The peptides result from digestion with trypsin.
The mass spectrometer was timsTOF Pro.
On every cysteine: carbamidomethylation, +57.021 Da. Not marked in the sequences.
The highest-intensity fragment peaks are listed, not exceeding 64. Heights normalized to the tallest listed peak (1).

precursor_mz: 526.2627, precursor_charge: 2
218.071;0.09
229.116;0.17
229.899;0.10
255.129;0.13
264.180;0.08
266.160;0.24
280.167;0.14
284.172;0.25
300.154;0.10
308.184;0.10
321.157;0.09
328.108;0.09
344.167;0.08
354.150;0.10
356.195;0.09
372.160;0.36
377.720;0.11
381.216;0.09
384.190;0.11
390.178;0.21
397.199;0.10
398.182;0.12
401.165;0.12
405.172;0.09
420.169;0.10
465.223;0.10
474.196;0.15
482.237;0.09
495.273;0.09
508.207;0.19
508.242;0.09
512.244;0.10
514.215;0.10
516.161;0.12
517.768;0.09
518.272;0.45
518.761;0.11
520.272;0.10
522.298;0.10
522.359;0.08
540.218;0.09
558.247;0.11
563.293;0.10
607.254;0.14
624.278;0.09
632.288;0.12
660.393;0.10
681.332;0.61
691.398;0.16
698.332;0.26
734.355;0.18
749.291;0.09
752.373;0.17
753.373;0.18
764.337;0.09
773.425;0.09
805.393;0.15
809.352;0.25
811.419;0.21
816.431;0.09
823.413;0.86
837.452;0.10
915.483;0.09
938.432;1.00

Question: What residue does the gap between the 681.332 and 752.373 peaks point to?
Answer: The gap equals 71.041 and corresponds to alanine (A), which has a residue mass of 71.037.

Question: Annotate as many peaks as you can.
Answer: 229.116: b2+, 266.160: y2-H2O+, 284.172: y2+, 300.154: b3+, 518.272: y4+, 681.332: y5+, 734.355: y6-H2O+, 752.373: y6+, 805.393: y7-H2O+, 823.413: y7+, 938.432: y8+

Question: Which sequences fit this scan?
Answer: IDAAYSFHK
Match confidence: almost certain, 99%